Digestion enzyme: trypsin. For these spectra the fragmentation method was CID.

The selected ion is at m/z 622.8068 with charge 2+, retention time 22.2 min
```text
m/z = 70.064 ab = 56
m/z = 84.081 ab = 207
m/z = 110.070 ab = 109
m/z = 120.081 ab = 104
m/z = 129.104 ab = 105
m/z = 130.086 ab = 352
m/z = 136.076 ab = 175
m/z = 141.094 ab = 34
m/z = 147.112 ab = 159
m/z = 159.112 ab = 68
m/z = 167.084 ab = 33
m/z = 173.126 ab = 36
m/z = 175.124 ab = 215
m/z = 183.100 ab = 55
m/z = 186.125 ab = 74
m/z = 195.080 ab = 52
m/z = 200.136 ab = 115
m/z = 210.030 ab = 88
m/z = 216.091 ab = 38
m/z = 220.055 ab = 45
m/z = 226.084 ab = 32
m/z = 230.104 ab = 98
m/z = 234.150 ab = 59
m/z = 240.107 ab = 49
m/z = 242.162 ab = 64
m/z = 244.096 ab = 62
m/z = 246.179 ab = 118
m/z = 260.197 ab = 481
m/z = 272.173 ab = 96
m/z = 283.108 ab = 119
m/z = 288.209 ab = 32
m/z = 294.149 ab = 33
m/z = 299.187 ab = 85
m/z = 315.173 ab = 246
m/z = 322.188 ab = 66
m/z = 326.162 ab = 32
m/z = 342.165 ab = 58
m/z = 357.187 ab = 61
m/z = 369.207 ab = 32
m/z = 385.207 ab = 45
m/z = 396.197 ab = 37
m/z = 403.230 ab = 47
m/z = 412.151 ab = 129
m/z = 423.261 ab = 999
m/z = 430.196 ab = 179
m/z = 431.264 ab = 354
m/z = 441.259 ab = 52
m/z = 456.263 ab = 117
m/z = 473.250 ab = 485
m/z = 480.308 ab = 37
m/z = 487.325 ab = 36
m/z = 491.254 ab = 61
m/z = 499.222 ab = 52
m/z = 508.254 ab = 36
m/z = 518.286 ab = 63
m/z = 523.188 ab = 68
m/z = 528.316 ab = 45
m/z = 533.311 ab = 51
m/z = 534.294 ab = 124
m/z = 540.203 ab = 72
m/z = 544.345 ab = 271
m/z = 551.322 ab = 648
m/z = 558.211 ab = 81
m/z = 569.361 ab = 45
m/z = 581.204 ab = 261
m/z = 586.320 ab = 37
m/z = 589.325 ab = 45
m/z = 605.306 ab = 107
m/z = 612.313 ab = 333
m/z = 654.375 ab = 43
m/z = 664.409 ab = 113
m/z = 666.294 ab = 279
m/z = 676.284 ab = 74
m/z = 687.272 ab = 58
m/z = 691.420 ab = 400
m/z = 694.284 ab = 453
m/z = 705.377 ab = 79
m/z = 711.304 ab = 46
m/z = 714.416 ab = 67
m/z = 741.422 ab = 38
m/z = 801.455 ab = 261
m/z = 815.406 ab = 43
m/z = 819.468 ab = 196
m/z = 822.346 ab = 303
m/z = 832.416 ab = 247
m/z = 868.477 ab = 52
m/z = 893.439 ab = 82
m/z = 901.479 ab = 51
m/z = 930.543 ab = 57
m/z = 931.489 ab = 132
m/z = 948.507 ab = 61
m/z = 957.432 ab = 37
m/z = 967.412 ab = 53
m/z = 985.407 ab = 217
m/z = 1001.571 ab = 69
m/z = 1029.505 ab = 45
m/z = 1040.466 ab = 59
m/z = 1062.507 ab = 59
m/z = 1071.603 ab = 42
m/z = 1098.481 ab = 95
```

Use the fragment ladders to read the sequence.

The precursor appears at m/z 622.8068 with charge 2+; its neutral mass is 1243.599 Da.

y series | from C-terminus | start H2O + H+ (19.018):
y1 147.112: +128.094 = K
y2 260.197: +113.085 = L/I
y3 423.261: +163.064 = Y
y4 551.322: +128.061 = Q
y5 664.409: +113.087 = L/I
y6 815.406: +150.997 = C(+47.98)
Last y ion to MH+: 429.20 = a stretch that the mass alone does not identify

Stepping through the b ions from the N-terminus, beginning from a proton (1.007):
b? 315.173: +314.166 = tentatively K + W, order unknown
b? 581.204: +266.031 = a stretch that the mass alone does not identify
b? 694.284: +113.080 = L/I
b? 822.346: +128.062 = Q
b? 985.407: +163.061 = Y
b? 1098.481: +113.074 = L/I
Final b -> MH+ less water: 128.11 = K

b 315.173 plus y 815.406 differs from the neutral mass plus two protons by 115.03 = D

Reading, N- to C-terminus: {314.166}DC[Trioxidation]LQYLK (unresolved stretches are given as masses). Any L could be I.

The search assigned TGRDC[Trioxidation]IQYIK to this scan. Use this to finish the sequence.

314.166 Da is TGR, whose residues add up to 314.170.
The whole peptide comes to 1243.587 Da, against 1243.599 measured.

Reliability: good
Peaks accounted for: 147.112 is y1 | 260.197 is y2 | 423.261 is y3 | 551.322 is y4 | 664.409 is y5 | 815.406 is y6 | 315.173 is b3 | 581.204 is b5 | 694.284 is b6 | 822.346 is b7 | 985.407 is b8 | 1098.481 is b9 | 129.104 is y1-18 | 130.086 is y1-17 | 533.311 is y4-18 | 534.294 is y4-17 | 676.284 is b6-18 | 967.412 is b8-18 | 666.294 is a6 | 84.081 is imm(K-17) | 136.076 is imm(Y)